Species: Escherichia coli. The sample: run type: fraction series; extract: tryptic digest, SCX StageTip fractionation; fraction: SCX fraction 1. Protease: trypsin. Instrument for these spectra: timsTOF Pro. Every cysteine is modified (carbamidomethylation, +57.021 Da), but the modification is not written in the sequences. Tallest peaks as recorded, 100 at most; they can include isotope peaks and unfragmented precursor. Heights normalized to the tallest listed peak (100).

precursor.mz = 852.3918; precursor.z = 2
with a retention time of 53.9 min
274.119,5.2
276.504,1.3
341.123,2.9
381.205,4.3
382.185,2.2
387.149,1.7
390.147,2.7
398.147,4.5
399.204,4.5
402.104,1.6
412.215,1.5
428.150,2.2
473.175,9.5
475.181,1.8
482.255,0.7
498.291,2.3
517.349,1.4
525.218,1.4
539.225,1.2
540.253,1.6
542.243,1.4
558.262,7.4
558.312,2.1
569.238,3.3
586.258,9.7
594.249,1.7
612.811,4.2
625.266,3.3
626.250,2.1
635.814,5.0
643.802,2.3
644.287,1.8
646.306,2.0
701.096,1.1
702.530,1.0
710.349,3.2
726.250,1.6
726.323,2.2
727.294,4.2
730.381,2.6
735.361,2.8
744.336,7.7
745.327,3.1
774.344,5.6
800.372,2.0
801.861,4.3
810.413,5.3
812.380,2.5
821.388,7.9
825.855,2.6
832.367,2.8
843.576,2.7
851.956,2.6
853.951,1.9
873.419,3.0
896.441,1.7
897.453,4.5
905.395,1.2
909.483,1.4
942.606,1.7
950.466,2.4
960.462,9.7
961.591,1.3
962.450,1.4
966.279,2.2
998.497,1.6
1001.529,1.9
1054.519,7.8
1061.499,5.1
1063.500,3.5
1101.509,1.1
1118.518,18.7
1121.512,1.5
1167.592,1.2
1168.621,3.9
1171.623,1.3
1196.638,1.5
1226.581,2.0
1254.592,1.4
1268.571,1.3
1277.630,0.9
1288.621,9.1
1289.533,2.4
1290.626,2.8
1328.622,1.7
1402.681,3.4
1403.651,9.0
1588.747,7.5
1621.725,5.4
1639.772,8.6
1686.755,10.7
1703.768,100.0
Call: DWNGLGTSVM(ox)EVSHR [99%]
PTMs: oxidation on M10 | Monoisotopic mass: 1702.7733 Da | Intensity explained: 59% | Cleavages seen: 10 of 14 | Protein: Phosphoserine aminotransferase (serC, Q8XEA7) | Residues: 28-42 | Species: Escherichia coli | Precursor neutral mass: 1702.769 Da
Fragment assignments: 274.12 a2, 382.19 y3-17, 398.15 b3-18, 399.20 y3, 473.18 b4, 558.26 a5, 569.24 b5-17, 586.26 b5, 625.27 b6-18, 626.25 b6-17, 635.81 y12-18(2+), 710.35 y6-64, 726.32 b7-18, 727.29 b7-17, 744.34 b7, 774.34 y6, 873.42 y7, 960.46 y8, 1054.52 y10-64, 1061.50 y9, 1118.52 y10, 1288.62 y12, 1402.68 y13, 1588.75 y14, 1703.77 parent